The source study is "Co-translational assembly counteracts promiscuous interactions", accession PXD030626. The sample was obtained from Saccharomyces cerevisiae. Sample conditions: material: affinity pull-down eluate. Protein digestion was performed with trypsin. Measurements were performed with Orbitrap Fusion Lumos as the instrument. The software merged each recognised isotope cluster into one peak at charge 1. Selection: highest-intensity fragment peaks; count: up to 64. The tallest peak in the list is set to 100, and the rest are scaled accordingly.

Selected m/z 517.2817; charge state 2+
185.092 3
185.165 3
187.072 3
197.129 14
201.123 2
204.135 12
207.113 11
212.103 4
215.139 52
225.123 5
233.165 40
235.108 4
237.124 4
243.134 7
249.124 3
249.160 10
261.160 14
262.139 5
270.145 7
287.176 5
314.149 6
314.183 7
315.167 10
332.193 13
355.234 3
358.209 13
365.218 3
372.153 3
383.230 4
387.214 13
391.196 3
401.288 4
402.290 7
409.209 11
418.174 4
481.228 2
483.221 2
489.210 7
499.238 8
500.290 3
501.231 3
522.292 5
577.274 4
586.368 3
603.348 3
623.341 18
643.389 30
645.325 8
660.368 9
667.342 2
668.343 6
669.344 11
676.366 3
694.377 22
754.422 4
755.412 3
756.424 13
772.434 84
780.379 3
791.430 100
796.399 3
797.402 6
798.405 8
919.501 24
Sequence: EIPATIFDK (prob. 99%)
Modified residues: none; Formula: C48H76N10O15; Calculated mass: 1032.5492 Da; Share of listed intensity explained: 45%; Bonds covered: 6 of 8; Stretches of unproven order: E1-I2, D8-K9
Labelled peaks: 262.139: y(2), 409.209: y(3), 522.292: y(4), 623.341: y(5), 694.377: y(6), 791.430: y(7), 243.134: b(2), 391.196: y(3)-H2O, 676.366: y(6)-H2O, 387.214: y(7)-H2O++, 225.123: b(2)-H2O, 215.139: a(2), 233.165: int. IF-CO, 261.160: int. IF, 270.145: int. PAT, 383.230: int. IPAT, 645.325: int. PATIFD